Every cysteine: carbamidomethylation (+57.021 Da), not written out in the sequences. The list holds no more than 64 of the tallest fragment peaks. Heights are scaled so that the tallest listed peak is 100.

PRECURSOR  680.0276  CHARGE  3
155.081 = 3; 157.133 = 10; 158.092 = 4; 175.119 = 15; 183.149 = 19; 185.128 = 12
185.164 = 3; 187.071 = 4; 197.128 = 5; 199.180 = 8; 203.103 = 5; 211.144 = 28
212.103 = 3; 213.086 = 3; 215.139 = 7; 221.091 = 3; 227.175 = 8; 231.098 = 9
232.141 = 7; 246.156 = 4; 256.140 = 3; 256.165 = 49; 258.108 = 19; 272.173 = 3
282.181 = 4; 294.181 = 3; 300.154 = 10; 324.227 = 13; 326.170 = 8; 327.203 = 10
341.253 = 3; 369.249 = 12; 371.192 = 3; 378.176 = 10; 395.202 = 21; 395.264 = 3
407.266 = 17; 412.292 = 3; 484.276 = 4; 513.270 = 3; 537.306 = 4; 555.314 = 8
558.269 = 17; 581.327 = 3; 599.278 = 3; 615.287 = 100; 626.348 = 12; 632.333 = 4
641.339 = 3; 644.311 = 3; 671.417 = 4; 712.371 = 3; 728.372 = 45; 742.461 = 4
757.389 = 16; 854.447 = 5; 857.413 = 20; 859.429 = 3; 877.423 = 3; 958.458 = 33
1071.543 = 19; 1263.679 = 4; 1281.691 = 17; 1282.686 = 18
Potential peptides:
#1 AALLADAMPLLTELGYYGR - confident, 99%
Mods: none | Monoisotopic mass: 2037.0605 Da | Mass error: +0.2 ppm | Cleavages seen: 15 of 18 | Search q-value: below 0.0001 | Source protein: nitrile hydratase (nthA, Q5LTU8) | Species: Ruegeria pomeroyi | Neutral mass: 2037.061 Da | Order not fixed by the main ion series: A1-L3, A5-D6
Assignments:
175.119	y1
232.141	y2
395.202	y3
558.269	y4
615.287	y5
728.372	y6
857.413	y7
958.458	y8
1071.543	y9
1281.691	y11
641.339	y11^2+
256.165	b3
369.249	b4
555.314	b6
626.348	b7
757.389	b8
854.447	b9
158.092	y1-NH3
378.176	y3-NH3
1263.679	y11-H2O
632.333	y11-H2O^2+
537.306	b6-H2O
341.253	a4
157.133	internal AL-CO
183.149	internal PL-CO
185.128	internal AL
187.071	internal AD
197.128	internal LT-H2O
199.180	internal LL-CO
203.103	internal TE-CO
211.144	internal PL
213.086	internal TE-H2O
215.139	internal LT
221.091	internal GY
227.175	internal LL
231.098	internal TE
258.108	internal ADA
300.154	internal LAD
324.227	internal PLL
371.192	internal LADA
1282.686	y11 13C

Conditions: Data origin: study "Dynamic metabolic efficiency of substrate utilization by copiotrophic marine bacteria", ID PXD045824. The study's record names Alteromonas macleodii and Ruegeria pomeroyi DSS-3. Conditions of this sample: strain: DSS-3; material: cells; medium: acetate. The proteins were cleaved with trypsin. The experiment used Orbitrap Fusion as its mass spectrometer.